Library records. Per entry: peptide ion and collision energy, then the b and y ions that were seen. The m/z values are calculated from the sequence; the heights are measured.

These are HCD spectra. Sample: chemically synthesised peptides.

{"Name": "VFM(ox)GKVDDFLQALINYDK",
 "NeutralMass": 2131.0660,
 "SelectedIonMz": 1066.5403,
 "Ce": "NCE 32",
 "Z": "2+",
 "peaks": [[147.113, 303, "y1+"], [247.144, 355, "b2+"], [262.140, 197, "y2+"], [394.180, 197, "b3+"], [425.203, 500, "y3+"], [539.246, 1000, "y4+"], [579.296, 224, "b5+"], [648.818, 237, "b11++"], [652.330, 658, "y5+"], [678.364, 224, "b6+"], [684.337, 184, "b12++"], [765.414, 224, "y6+"], [793.391, 158, "b7+"], [836.451, 355, "y7+"], [869.954, 171, "y15++"], [943.472, 276, "y16++"], [964.510, 250, "y8+"], [1017.006, 158, "y17++"], [1055.487, 145, "b9+"], [1077.594, 184, "y9+"], [1224.662, 276, "y10+"], [1339.689, 250, "y11+"], [1454.716, 566, "y12+"], [1553.785, 540, "y13+"], [1738.901, 237, "y15+"]]}

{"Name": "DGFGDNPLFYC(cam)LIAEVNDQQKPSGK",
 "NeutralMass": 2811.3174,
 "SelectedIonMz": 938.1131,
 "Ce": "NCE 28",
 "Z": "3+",
 "peaks": [[147.113, 40, "y1+"], [173.056, 40, "b2+"], [204.134, 40, "y2+"], [291.166, 30, "y3+"], [320.124, 230, "b3+"], [377.146, 140, "b4+"], [388.219, 700, "y4+"], [492.173, 170, "b5+"], [501.254, 20, "y9++"], [516.314, 110, "y5+"], [550.788, 40, "y10++"], [606.215, 100, "b6+"], [615.310, 60, "y11++"], [650.828, 100, "y12++"], [707.370, 80, "y13++"], [763.912, 60, "y14++"], [772.431, 140, "y7+"], [816.352, 40, "b8+"], [843.928, 150, "y15++"], [887.458, 100, "y8+"], [925.459, 320, "y16++"], [963.421, 60, "b9+"], [998.993, 370, "y17++"], [1001.501, 250, "y9+"], [1055.536, 160, "y18++"], [1100.569, 180, "y10+"], [1104.062, 1000, "y19++"], [1161.083, 180, "y20++"], [1218.597, 80, "y21++"], [1229.612, 210, "y11+"], [1247.108, 190, "y22++"], [1300.649, 430, "y12+"], [1399.599, 30, "b12+"], [1413.733, 160, "y13+"], [1526.817, 90, "y14+"], [1686.848, 90, "y15+"], [1849.911, 20, "y16+"]]}

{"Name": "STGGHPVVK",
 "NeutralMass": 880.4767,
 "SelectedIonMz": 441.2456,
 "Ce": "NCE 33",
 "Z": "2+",
 "peaks": [[147.113, 440, "y1+"], [189.087, 250, "b2+"], [246.181, 290, "y2+"], [290.184, 60, "y5++"], [303.130, 10, "b4+"], [318.659, 10, "b7++"], [318.695, 40, "y6++"], [345.250, 50, "y3+"], [347.206, 240, "y7++"], [397.730, 280, "y8++"], [440.189, 210, "b5+"], [442.302, 960, "y4+"], [537.242, 60, "b6+"], [579.361, 100, "y5+"], [693.404, 1000, "y7+"], [735.378, 90, "b8+"], [794.452, 90, "y8+"]]}

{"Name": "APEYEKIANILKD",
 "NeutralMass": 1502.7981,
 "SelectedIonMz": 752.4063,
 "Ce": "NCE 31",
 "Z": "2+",
 "peaks": [[169.097, 310, "b2+"], [262.140, 1000, "y2+"], [298.140, 400, "b3+"], [375.224, 280, "y3+"], [461.203, 180, "b4+"], [508.756, 60, "b9++"], [565.298, 150, "b10++"], [590.246, 260, "b5+"], [602.351, 80, "y5+"], [603.840, 70, "y10++"], [668.361, 180, "y11++"], [673.388, 190, "y6+"], [685.888, 70, "b12++"], [716.888, 540, "y12++"], [718.341, 150, "b6+"], [786.472, 150, "y7+"], [831.425, 280, "b7+"], [902.462, 130, "b8+"], [914.567, 200, "y8+"], [1016.505, 200, "b9+"], [1043.609, 300, "y9+"], [1129.589, 490, "b10+"], [1206.673, 170, "y10+"], [1242.673, 360, "b11+"], [1335.715, 160, "y11+"]]}

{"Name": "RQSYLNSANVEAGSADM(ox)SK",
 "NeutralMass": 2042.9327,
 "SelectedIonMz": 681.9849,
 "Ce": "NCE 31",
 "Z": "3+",
 "peaks": [[147.113, 40, "y1+"], [234.145, 70, "y2+"], [285.167, 50, "b2+"], [324.677, 20, "b5++"], [327.642, 10, "y6++"], [356.153, 30, "y7++"], [372.199, 70, "b3+"], [381.180, 170, "y3+"], [381.698, 60, "b6++"], [425.214, 340, "b7++"], [456.192, 20, "y9++"], [460.733, 80, "b8++"], [496.207, 220, "y4+"], [505.727, 10, "y10++"], [517.754, 240, "b9++"], [535.262, 290, "b4+"], [567.289, 630, "b10++"], [631.810, 60, "b11++"], [648.346, 500, "b5+"], [654.276, 210, "y6+"], [711.298, 910, "y7+"], [762.389, 480, "b6+"], [782.335, 940, "y8+"], [849.421, 350, "b7+"], [911.378, 780, "y9+"], [920.458, 540, "b8+"], [1010.446, 160, "y10+"], [1034.501, 1000, "b9+"], [1124.489, 150, "y11+"], [1133.570, 110, "b10+"], [1262.612, 50, "b11+"]]}

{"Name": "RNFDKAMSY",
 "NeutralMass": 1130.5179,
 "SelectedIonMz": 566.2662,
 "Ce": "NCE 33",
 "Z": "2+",
 "peaks": [[182.081, 544, "y1+"], [269.113, 967, "y2+"], [271.151, 78, "b2+"], [366.693, 589, "b6++"], [400.154, 67, "y3+"], [418.220, 444, "b3+"], [432.213, 378, "b7++"], [475.729, 311, "b8++"], [533.247, 1000, "b4+"], [599.286, 44, "y5+"], [661.342, 622, "b5+"], [732.379, 722, "b6+"], [863.419, 489, "b7+"]]}